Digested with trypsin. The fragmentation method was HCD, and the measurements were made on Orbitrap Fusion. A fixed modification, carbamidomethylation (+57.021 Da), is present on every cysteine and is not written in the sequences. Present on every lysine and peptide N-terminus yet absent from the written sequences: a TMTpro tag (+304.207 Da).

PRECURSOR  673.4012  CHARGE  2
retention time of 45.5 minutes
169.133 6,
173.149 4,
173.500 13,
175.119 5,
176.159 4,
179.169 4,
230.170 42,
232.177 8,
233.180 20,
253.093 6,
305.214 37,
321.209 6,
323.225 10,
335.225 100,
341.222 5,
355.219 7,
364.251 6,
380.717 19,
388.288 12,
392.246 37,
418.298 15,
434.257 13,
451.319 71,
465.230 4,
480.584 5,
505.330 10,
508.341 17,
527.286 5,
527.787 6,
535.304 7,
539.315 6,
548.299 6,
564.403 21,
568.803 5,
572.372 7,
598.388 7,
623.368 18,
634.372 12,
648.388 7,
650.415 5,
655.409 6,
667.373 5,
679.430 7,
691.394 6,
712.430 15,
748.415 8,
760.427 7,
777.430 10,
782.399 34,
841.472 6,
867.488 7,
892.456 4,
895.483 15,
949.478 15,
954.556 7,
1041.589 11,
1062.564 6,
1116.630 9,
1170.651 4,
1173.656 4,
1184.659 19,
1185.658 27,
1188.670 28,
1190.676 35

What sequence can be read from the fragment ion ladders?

Precursor record: m/z 673.4012 | charge 2+ | neutral mass 1344.788 Da.

Series: y; read from: C-terminus; start: water plus a proton (19.018):
y1 451.319: +432.301 = K(+304.21)
y2 598.388: +147.069 = F
y3 655.409: +57.021 = G
y4 712.430: +57.021 = G
y5 841.472: +129.042 = E
y6 954.556: +113.084 = L/I
From the end of the y ladder to the whole peptide (MH+): 391.24 = S with the terminal +304.21

Reading from the N-terminal end, the b series starts at a proton (1.007):
b1 392.246: +391.239 = S with the terminal +304.21
b2 505.330: +113.084 = L/I
b3 634.372: +129.042 = E
b4 691.394: +57.022 = G
b5 748.415: +57.021 = G
b6 895.483: +147.068 = F
The whole peptide (MH+ - H2O) lies 432.30 above the last b ion, matching K(+304.21)

Match = SLEGGFK, mass (calc.) = 1344.790 Da. The masses do not tell L from I, so that choice is not read from the ladders.

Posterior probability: 99%
Assignments:
y1	451.319
y2	598.388
y3	655.409
y4	712.430
y5	841.472
y6	954.556
b1	392.246
b2	505.330
b3	634.372
b4	691.394
b5	748.415
b6	895.483
a1	364.251
a6	867.488
whole tag	305.214